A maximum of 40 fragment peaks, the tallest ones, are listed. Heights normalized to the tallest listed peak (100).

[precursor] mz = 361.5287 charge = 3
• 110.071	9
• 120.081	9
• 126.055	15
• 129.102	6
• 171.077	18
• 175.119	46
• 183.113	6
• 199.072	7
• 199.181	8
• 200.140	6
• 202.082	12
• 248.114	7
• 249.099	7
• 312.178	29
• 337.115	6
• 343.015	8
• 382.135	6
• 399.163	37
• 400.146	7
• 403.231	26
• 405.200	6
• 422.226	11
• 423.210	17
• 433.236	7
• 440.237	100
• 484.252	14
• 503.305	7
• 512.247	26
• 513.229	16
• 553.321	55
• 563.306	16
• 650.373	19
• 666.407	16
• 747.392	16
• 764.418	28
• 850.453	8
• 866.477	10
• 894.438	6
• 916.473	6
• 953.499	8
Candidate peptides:
* QSSNLIQHR (99%)
Chemical formula: C44H75N17O15
Share of listed intensity explained: 60%
Bond coverage: 5 of 8
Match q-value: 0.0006
Protein: Zinc finger protein 22 (ZNF22, P17026)
Species: Homo sapiens
Interpreted peaks: y1 at 175.119 | y2 at 312.178 | y3 at 440.237 | y4 at 553.321 | y5 at 666.407 | y3-H2O at 422.226 | y3-NH3 at 423.210 | y7-NH3 at 850.453 | b2-NH3 at 199.072 | b4-H2O at 399.163 | b4-NH3 at 400.146 | b5-H2O at 512.247 | b5-NH3 at 513.229 | int SN at 202.082 | H immonium at 110.071

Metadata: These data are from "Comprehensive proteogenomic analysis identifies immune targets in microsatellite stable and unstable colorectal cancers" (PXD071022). organism=Homo sapiens. Sample details: material: primary tumor tissue (colon); clinical group: colorectal adenocarcinoma; extract: HLA class I peptides (W6/32 immunoprecipitation). Protease digestion: not performed. Spectra were acquired on Orbitrap Ascend.